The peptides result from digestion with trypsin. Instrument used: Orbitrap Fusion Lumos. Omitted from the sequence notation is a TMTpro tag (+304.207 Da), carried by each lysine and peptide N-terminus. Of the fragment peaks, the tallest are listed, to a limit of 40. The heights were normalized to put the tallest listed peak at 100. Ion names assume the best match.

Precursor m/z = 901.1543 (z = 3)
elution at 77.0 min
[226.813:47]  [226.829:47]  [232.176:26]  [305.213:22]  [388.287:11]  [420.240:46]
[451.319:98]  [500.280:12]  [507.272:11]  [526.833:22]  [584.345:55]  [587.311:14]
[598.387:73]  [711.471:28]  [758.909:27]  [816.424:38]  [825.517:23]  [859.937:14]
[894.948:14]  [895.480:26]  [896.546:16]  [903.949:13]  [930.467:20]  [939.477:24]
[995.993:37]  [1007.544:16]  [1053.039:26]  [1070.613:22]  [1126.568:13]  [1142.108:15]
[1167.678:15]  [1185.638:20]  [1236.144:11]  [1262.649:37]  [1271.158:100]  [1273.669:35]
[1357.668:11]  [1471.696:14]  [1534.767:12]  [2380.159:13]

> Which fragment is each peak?
305.213: intact tag | 420.240: b1 | 451.319: y1 | 507.272: b2 | 526.833: b4^2 | 584.345: b5^2 | 598.387: y2 | 711.471: y3 | 758.909: b8^2 | 816.424: b9^2 | 825.517: y4 | 859.937: b10^2 | 894.948: b11-17^2 | 895.480: precursor-17^3 | 896.546: y5 | 930.467: b12-17^2 | 995.993: b13^2 | 1070.613: y7 | 1167.678: b5 | 1185.638: y8 | 1534.767: y11

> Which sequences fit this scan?
DSLKDSFDDSSANLFK - 99%

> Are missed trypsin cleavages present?
1; cleavage was missed after K4.

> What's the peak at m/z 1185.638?
m/z 1185.638 represents y8, namely the last 8 residues (DSSANLFK), charge 1+.

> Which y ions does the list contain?
y1, y2, y3, y4, y5, y7, y8 and y11.

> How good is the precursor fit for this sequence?
m/z (calc) = 901.1549; error = -0.6 ppm.